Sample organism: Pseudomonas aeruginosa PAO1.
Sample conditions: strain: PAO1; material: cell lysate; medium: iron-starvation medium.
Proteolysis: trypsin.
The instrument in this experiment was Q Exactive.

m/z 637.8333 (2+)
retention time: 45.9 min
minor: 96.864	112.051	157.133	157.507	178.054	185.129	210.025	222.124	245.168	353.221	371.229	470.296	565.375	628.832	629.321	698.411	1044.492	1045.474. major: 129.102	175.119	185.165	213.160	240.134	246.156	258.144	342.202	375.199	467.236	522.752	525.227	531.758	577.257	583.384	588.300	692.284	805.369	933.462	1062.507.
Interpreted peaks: 175.119 is y1 +R, 246.156 is y2 +A, 375.199 is y3 +E, 577.257 is y5 +SD, 692.284 is y6 +D, 805.369 is y7 +L, 933.462 is y8 +K, 467.236 is y8++, 1062.507 is y9 +E, 531.758 is y9++, 588.300 is y10++ +I, 213.160 is b2 +VI, 342.202 is b3 +E, 470.296 is b4 +K, 583.384 is b5 +L, 698.411 is b6 +D, 1044.492 is y9-H2O, 1045.474 is y9-NH3, 522.752 is y9-H2O++, 565.375 is b5-H2O, 185.165 is a2, 628.832 is parent-H2O++, 629.321 is parent-NH3++, 240.134 is internal-EK-H2O, 258.144 is internal-EK, 353.221 is internal-IEK-H2O, 371.229 is internal-IEK
Best match: VIEKLDSDEAR
Estimated confidence: 0.99
Elemental formula: C53H91N15O21 | Cleavages seen: 9 of 10 | Source protein: Peptide chain release factor 3 (prfC, Q9HXB0) | Position in protein: 204-214